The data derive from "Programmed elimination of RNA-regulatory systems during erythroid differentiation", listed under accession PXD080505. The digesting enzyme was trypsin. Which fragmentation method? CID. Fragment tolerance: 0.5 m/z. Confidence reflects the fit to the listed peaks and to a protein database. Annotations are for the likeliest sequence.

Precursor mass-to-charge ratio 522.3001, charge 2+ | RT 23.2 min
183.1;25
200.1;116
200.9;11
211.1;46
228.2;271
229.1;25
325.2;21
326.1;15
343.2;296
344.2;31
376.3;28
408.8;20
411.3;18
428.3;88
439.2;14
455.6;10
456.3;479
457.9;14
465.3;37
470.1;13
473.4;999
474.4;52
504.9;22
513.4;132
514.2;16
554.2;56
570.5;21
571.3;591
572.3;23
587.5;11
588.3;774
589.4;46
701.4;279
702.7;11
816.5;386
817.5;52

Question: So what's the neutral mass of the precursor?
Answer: 1042.586 Da, found by subtracting 1.00728 from the m/z and multiplying the difference by 2.

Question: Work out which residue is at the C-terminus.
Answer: Residue: lysine (K).

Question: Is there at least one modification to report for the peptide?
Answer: Yes, it has a TMT 6/10/11-plex tag on K7.

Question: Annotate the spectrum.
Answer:
- 376.3: y1 +K[TMT6plex]
- 473.4: y2 +P
- 588.3: y3 +D
- 701.4: y4 +I
- 816.5: y5 +D
- 465.3: y6²⁺ +L
- 228.2: b2 +NL
- 343.2: b3 +D
- 456.3: b4 +I
- 571.3: b5 +D
- 570.5: y3-H2O
- 211.1: b2-NH3
- 325.2: b3-H2O
- 439.2: b4-NH3
- 554.2: b5-NH3
- 200.1: a2
- 428.3: a4
- 513.4: prec-H2O²⁺
- 474.4: y2 iso1
- 572.3: b5 iso1
- 589.4: y3 iso1
- 817.5: y5 iso1

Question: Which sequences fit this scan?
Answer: NLDIDPK[TMT6plex], 99%